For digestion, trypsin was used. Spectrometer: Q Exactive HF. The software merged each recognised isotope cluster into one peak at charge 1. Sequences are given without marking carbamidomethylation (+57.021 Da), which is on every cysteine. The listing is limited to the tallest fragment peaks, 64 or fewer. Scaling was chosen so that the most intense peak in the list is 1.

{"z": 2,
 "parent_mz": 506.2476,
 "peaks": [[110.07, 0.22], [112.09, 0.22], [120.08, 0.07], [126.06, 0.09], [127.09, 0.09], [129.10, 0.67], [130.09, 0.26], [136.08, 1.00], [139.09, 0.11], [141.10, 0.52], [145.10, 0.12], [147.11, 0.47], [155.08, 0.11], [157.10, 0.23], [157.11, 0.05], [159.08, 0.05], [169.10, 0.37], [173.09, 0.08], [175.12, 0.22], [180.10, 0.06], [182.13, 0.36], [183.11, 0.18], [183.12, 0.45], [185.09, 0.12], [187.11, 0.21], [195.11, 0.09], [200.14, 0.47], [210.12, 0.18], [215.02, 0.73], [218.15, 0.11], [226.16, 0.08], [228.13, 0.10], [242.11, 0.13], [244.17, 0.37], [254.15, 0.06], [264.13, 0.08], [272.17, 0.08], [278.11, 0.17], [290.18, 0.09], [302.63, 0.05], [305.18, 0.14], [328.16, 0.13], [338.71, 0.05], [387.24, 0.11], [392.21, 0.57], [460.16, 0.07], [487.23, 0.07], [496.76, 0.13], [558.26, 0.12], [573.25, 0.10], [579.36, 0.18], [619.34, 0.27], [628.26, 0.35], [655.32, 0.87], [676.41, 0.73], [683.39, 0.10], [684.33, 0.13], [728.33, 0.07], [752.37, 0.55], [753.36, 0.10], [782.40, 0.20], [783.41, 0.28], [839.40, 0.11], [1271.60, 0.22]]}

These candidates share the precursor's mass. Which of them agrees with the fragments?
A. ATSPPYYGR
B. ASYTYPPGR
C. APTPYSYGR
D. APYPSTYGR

ATSPPYYGR, listed as A. Matched b and y ions: 7 for A, 2 for B, 2 for C and 2 for D.

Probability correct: 99%
Fragment matches: [(112.09, "immonium R-17"), (136.08, "immonium Y"), (145.10, "a2"), (155.08, "b2-18"), (157.11, "y1-18"), (173.09, "b2"), (175.12, "y1"), (242.11, "b3-18"), (328.16, "y5^2"), (558.26, "y4"), (655.32, "y5"), (752.37, "y6"), (839.40, "y7")]